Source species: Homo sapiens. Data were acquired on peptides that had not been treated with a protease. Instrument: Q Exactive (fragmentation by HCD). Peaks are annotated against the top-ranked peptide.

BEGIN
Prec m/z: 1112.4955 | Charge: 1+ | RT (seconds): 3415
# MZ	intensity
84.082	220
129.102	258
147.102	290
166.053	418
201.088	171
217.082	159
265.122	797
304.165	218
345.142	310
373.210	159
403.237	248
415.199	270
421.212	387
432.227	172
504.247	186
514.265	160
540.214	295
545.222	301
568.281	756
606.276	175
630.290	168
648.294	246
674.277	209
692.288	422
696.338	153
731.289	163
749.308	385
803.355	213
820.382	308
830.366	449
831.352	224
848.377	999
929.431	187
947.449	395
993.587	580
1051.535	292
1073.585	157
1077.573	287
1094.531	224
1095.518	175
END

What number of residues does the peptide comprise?
10 residues in total.

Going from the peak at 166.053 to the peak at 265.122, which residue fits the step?
The observed gap, 99.069, agrees with the residue mass of valine (V), 99.068.

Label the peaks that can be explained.
166.053 y1; 201.088 b2; 217.082 int. ES; 265.122 y2; 304.165 int. FGV; 345.142 int. SEQ; 421.212 y4; 432.227 int. QFGV; 545.222 b5; 568.281 y5; 674.277 b6-H2O; 692.288 b6; 696.338 y6; 749.308 b7; 820.382 a8; 830.366 b8-H2O; 831.352 b8-NH3; 848.377 b8; 929.431 b9-H2O; 947.449 b9

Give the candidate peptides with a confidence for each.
{"AESEQFGVVM[+15.9949]": "near certain, 99%"}

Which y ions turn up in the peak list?
y1, y2, y4, y5 and y6.